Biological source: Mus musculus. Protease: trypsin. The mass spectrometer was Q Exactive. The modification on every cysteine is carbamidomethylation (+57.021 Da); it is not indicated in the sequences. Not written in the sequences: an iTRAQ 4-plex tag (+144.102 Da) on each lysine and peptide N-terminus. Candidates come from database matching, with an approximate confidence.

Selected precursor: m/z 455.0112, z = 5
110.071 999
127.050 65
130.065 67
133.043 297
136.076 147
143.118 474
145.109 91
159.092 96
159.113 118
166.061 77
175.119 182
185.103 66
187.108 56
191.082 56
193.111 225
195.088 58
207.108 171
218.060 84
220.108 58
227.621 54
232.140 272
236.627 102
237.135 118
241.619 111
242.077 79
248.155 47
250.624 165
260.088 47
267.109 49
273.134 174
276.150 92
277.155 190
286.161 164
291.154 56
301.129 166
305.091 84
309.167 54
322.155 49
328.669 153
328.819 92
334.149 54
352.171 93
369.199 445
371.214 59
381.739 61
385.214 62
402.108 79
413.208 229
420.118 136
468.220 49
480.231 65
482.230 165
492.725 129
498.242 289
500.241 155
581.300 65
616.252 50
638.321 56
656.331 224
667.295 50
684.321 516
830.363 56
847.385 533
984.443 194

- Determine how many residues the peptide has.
  The peptide has 18 residues.

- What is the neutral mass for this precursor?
  2270.020 Da = 5 × (m/z − 1.00728).

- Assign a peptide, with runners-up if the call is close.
  MHSVGICGSDVHYWEHGR
P(correct): 99%

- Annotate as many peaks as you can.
  175.12: y1+ +R | 232.14: y2+ +G | 369.20: y3+ +H | 185.10: y3++ | 498.24: y4+ +E | 684.32: y5+ +W | 847.39: y6+ +Y | 984.44: y7+ +H | 492.73: y7++ | 328.82: y7+++ | 276.15: b1+ +M | 413.21: b2+ +H | 207.11: b2++ | 500.24: b3+ +S | 250.62: b3++ | 656.33: b5+ +VG | 328.67: b5++ | 385.21: b6++ +I | 352.17: y3-NH3+ | 480.23: y4-H2O+ | 667.30: y5-NH3+ | 334.15: y5-NH3++ | 830.36: y6-NH3+ | 482.23: b3-H2O+ | 241.62: b3-H2O++ | 581.30: b4-H2O+ | 291.15: b4-H2O++ | 638.32: b5-H2O+ | 248.16: a1+ | 159.11: int(SV-CO) | 187.11: int(SV) | 195.09: int(HG) | 218.06: int(CG) | 237.14: int(VH) | 242.08: int(GSD-H2O) | 260.09: int(GSD) | 267.11: int(EH) | 273.13: int(HY-CO) | 301.13: int(HY) | 305.09: int(CGS) | 420.12: int(CGSD) | 616.25: int(HYWE) | 110.07: immonium H | 133.04: immonium C(cam) | 136.08: immonium Y | 159.09: immonium W | 145.11: cleaved tag

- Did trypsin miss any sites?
  There are none.